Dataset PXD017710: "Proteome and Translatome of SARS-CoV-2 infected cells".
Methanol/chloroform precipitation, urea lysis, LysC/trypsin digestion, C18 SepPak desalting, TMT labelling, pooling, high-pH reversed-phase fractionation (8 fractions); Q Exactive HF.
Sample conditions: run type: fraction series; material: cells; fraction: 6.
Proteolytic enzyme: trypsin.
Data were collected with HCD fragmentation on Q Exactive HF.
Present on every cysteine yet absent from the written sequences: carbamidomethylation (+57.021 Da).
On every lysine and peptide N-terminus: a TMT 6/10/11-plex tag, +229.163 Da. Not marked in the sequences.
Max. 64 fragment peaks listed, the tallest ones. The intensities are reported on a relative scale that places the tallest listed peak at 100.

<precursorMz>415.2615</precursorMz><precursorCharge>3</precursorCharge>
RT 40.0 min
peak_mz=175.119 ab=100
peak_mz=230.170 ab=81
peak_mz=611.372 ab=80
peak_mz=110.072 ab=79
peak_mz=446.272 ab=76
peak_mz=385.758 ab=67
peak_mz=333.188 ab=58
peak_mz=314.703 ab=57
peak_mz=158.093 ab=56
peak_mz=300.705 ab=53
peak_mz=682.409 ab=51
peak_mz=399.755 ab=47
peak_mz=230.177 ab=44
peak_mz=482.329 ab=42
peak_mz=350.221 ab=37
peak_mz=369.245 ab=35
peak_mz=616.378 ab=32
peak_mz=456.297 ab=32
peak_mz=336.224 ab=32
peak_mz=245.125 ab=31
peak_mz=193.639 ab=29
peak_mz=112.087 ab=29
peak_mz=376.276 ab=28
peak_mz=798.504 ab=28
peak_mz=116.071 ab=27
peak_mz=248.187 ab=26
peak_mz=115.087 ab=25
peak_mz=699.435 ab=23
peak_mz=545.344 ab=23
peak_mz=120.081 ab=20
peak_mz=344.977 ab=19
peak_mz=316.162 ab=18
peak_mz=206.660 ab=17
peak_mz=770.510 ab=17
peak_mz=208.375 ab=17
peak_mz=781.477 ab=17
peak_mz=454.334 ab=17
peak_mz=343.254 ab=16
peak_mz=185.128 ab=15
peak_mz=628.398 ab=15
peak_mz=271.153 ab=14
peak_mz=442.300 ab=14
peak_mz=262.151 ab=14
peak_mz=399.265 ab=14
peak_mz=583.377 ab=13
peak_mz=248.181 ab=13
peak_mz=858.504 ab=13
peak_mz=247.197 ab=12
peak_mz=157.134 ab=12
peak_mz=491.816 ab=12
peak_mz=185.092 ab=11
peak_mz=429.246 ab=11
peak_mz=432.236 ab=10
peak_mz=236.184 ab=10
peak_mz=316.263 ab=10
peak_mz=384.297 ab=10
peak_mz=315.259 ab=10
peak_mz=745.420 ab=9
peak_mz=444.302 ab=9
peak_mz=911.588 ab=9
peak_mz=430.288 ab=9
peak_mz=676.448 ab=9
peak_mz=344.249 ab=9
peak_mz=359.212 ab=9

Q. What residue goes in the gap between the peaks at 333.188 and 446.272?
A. Subtraction gives 113.084, which matches the residue mass of leucine or isoleucine (L/I) (113.084).

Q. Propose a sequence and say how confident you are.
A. RLEAVLASR
Confidence: 0.99

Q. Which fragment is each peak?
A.
175.119 → y1
262.151 → y2
333.188 → y3
446.272 → y4
545.344 → y5
616.378 → y6
745.420 → y7
858.504 → y8
193.639 → b1 2+
628.398 → b3
314.703 → b3 2+
699.435 → b4
350.221 → b4 2+
798.504 → b5
399.755 → b5 2+
911.588 → b6
456.297 → b6 2+
491.816 → b7 2+
158.093 → y1-NH3
245.125 → y2-NH3
316.162 → y3-NH3
429.246 → y4-NH3
482.329 → b2-NH3
611.372 → b3-NH3
682.409 → b4-NH3
781.477 → b5-NH3
770.510 → a5
157.134 → internal LA-CO
185.128 → internal LA
112.087 → imm R-NH3
230.170 → intact tag

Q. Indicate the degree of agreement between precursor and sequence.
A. Since the calculated m/z is 415.2610, the error works out to +1.3 ppm.